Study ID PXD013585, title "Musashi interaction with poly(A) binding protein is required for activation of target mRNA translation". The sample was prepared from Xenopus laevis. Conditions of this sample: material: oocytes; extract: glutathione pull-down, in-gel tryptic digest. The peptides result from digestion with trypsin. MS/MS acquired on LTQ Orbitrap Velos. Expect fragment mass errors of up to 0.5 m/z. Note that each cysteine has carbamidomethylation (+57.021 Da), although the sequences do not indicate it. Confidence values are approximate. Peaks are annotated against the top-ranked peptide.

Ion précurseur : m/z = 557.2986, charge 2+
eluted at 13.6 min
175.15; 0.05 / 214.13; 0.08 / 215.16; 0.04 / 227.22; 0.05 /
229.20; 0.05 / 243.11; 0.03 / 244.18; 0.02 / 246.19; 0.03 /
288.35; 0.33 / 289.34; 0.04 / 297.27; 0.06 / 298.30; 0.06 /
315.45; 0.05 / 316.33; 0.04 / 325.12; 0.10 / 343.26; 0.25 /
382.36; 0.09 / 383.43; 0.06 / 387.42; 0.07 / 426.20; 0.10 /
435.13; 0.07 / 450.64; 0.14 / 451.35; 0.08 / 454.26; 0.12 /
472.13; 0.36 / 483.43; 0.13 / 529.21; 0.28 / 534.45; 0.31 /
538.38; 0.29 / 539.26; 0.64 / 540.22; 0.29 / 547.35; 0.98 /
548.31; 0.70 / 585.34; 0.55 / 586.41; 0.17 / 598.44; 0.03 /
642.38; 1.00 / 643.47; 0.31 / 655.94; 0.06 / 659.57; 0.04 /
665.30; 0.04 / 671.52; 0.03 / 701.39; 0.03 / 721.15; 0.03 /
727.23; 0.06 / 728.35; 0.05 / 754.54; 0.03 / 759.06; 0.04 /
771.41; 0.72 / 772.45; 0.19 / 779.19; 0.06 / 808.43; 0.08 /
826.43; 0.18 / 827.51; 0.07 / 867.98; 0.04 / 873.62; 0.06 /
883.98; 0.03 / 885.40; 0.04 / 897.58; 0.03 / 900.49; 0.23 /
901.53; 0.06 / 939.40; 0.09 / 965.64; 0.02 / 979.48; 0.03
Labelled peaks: y1+ 175.15 | y2+ 246.19 | b3-H2O+ 325.12 | b3+ 343.26 | y4-H2O+ 454.26 | y4+ 472.13 | b6+ 642.38 | b6+ 13C 643.47 | y7+ 771.41 | y7+ 13C 772.45 | y8+ 885.40 | b9+ 939.40
Suggested sequence: [+42.0106]-ADNIDALLAR, 50%; or something else, 50%
Observed mass: 1112.583 Da